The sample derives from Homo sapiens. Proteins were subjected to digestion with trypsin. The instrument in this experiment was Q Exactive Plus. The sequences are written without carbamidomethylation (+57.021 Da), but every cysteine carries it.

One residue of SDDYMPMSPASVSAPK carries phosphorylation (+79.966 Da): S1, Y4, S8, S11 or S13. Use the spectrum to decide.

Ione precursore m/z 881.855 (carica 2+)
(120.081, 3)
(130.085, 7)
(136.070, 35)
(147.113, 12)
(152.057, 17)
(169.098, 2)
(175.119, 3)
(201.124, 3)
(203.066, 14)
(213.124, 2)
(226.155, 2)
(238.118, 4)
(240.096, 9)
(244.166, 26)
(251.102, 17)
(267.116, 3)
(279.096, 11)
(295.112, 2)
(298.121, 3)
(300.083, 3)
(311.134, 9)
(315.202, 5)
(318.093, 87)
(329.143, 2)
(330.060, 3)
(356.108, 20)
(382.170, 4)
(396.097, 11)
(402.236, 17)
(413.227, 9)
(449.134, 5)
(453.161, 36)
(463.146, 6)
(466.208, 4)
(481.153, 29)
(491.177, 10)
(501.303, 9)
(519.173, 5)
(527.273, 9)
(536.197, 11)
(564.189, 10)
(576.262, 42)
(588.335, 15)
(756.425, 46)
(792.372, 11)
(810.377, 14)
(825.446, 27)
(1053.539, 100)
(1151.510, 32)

The modification is on S8: SDDYMPMS[Phospho]PASVSAPK. The evidence from y6 at 588.335 and y8 at 756.425 fits S8 and not S11. Putting the modification on S8 matches b4 at 481.153, y11++ at 576.262 and y11 at 1151.510; putting it on Y4 does not. A fit to y4 at 402.236, y6 at 588.335 and y8 at 756.425 is obtained with S8 and not with S13.

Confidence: 99%
Annotated peaks:
y1-NH3	130.085
y1	147.113
internal-PA	169.098
b2	203.066
y2-H2O	226.155
y2	244.166
internal-DY-CO	251.102
internal-YM-CO	267.116
internal-DY	279.096
internal-YM	295.112
b3-H2O	300.083
y3	315.202
b3	318.093
internal-PMS[Phospho]	396.097
y4	402.236
y9-H3PO4++	413.227
a4	453.161
b4-H2O	463.146
b4	481.153
y5	501.303
y11-H3PO4++	527.273
internal-PMS[Phospho]PA	564.189
y11++	576.262
y6	588.335
y8	756.425
y9-H3PO4	825.446
y11-H3PO4	1053.539
y11	1151.510